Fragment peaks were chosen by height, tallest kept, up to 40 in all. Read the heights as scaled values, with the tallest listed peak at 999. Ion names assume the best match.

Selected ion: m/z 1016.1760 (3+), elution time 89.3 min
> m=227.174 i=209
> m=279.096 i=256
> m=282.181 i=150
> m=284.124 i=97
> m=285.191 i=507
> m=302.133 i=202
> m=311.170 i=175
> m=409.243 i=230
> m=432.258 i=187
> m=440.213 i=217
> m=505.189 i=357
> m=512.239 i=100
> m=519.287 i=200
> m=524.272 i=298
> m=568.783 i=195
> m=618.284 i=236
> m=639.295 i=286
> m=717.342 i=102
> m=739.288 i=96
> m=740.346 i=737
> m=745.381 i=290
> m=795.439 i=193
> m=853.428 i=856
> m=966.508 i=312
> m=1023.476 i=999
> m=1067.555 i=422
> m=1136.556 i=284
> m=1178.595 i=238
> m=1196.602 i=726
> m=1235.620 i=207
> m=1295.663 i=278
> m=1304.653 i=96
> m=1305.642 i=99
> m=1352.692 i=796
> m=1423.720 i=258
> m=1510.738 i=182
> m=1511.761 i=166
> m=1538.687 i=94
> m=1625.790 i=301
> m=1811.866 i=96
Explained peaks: 227.17 int II, 279.10 int YD, 284.12 int SVD-H2O, 285.19 b2, 302.13 int SVD, 409.24 y3, 432.26 b3, 505.19 int PEYD, 512.24 b8²⁺, 519.29 b4, 524.27 y4, 568.78 b9²⁺, 639.30 y5, 717.34 int PEYDIV, 740.35 y6, 745.38 b6, 853.43 y7, 966.51 y8, 1023.48 b8, 1067.56 y9, 1136.56 b9, 1178.60 y10-H2O, 1196.60 y10, 1235.62 b10, 1295.66 y11, 1304.65 b11-H2O, 1305.64 b11-NH3, 1352.69 y12, 1423.72 y13, 1510.74 y14, 1625.79 y15, 1811.87 y17
Putative IDs:
- LK(+43.01)FSPEYDIVSVDSAGVETIITDDYVK (70%)
- (+43.01)-LKFSPEYDIVSVDSAGVETIITDDYVK (15%)
The site of the modification is ambiguous.
Source protein: Uncharacterized protein (DPMN_108715, A0A9D4K9F4); Position in protein: 849-875; Observed mass: 3045.506 Da

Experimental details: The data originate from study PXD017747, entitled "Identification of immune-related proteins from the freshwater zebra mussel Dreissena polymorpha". The sample is from Dreissena polymorpha. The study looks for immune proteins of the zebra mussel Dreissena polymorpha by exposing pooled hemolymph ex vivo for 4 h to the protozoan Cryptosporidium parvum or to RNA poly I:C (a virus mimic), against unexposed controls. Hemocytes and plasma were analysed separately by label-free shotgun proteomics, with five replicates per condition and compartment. For digestion, trypsin was used. The measurements were made on Q Exactive HF.